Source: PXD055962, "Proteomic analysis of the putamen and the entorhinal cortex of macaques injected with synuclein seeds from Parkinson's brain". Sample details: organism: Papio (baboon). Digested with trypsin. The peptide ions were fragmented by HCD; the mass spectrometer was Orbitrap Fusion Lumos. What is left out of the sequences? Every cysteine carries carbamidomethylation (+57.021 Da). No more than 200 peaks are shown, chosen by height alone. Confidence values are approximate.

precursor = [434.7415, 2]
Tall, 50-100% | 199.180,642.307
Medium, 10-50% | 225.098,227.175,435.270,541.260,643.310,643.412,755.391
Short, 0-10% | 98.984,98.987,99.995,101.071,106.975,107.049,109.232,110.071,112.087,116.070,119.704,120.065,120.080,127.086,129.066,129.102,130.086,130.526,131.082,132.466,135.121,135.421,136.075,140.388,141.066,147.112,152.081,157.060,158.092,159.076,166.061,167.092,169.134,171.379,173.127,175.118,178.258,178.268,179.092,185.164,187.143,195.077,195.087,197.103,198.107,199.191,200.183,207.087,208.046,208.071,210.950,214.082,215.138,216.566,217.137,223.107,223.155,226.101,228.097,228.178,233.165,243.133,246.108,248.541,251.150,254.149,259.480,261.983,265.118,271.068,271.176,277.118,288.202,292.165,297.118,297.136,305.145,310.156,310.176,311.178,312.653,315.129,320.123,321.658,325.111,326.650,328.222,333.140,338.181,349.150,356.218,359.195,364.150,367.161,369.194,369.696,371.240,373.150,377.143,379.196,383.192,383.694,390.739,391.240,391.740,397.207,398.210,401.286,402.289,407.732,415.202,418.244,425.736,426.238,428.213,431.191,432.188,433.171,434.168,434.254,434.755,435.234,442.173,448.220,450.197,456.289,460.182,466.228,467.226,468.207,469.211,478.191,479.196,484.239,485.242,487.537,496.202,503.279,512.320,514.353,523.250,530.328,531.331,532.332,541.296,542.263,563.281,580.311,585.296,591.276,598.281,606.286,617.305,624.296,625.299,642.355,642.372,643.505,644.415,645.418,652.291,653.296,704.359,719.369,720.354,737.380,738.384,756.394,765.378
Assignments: 642.31 y6; 199.18 a2; 643.31 y6 13C; 755.39 y7; 227.18 b2; 541.26 y5; 310.18 y2; 737.38 y7-H2O; 129.10 y1-H2O; 756.39 y7 13C; 147.11 y1; 484.24 y4; 200.18 a2 13C; 397.21 y3; 624.30 y6-H2O; 369.19 y7-H2O++; 136.08 immonium Y; 425.74 prec-H2O++; 542.26 y5 13C; 738.38 y7-H2O 13C; 130.09 y1-NH3; 333.14 internal TGSS; 426.24 prec-H2O++ 13C; 369.70 y7-H2O++ 13C; 187.14 internal LT-CO; 215.14 internal LT; 159.08 internal TG; 625.30 y6-H2O 13C; 485.24 y4 13C; 312.65 y6-H2O++; 292.17 y2-H2O; 228.18 b2 13C; 311.18 y2 13C; 398.21 y3 13C; 328.22 b3; 246.11 internal TGS; 228.10 internal TGS-H2O; 466.23 y4-H2O; 131.08 internal TG-CO; 321.66 y6++; 523.25 y5-H2O; 704.36 b7-H2O; 141.07 internal TG-H2O; 379.20 y3-H2O; 541.30 b6-H2O; 359.20 internal LTGS
Assignment: LLTGSSYK
Estimated probability: 99%
Modifications: none
Chemical formula: C39H65N9O13
Monoisotopic mass: 867.4702 Da
Precursor mass error: -2.0 ppm
Backbone bonds with an ion: 7 of 7
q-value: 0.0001
Protein: CB1 cannabinoid receptor-interacting protein 1 (CNRIP1, A0A8I5NPT2)